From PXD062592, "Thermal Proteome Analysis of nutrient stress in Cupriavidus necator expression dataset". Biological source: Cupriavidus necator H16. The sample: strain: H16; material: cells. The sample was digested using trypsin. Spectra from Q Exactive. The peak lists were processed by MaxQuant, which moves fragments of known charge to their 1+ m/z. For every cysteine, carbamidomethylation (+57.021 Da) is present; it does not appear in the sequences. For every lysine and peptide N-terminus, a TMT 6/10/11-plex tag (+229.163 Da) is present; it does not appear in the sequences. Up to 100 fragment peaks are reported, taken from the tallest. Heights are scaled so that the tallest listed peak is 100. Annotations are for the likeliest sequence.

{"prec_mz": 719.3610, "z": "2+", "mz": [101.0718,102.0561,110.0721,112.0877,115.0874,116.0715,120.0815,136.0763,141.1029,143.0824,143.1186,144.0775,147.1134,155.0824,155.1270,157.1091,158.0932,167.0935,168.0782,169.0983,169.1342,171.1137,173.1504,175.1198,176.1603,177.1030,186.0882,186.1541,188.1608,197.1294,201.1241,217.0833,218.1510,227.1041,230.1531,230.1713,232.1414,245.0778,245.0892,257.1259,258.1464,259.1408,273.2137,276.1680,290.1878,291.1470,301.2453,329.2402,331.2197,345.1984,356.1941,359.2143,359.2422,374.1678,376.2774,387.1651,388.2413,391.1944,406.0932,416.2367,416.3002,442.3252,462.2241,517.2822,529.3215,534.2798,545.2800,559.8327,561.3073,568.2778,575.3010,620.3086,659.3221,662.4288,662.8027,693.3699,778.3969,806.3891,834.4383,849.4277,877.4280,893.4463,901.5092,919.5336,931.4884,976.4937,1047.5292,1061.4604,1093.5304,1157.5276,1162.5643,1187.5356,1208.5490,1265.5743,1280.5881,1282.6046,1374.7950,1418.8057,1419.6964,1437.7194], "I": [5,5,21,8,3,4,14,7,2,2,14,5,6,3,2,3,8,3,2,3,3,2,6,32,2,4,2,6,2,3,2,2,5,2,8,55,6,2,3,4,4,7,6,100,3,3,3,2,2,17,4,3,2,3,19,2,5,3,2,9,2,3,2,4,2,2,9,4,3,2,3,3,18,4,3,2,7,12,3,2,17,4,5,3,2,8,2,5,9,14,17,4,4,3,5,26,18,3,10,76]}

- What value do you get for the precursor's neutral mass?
  The neutral mass is 1436.707 Da, from (m/z − 1.00728) × 2.

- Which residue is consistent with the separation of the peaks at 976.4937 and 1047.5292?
  The gap is 71.0355, which matches alanine (A), residue mass 71.0371.

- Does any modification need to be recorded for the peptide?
  Negative.

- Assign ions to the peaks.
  {"175.1198": "y1 +R", "276.1680": "y2 +T", "391.1944": "y3 +D", "561.3073": "y5 +VA", "893.4463": "y8 +NFA", "1093.5304": "y10 +AE", "345.1984": "b1 +D", "416.2367": "b2 +A", "545.2800": "b3 +E", "659.3221": "b4 +N", "806.3891": "b5 +F", "877.4280": "b6 +A", "976.4937": "b7 +V", "1047.5292": "b8 +A", "1162.5643": "b9 +D", "157.1091": "y1-H2O", "158.0932": "y1-NH3", "259.1408": "y2-NH3", "374.1678": "y3-NH3", "388.2413": "a2", "517.2822": "a3", "778.3969": "a5", "849.4277": "a6", "1437.7194": "parent", "102.0561": "immonium E", "112.0877": "immonium R-NH3", "120.0815": "immonium F", "230.1713": "intact tag"}

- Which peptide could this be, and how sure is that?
  - DAENFAVADTR	very strong, 99%

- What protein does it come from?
  MCE family protein (pqiB, Q0KDU1), residues 112 to 122.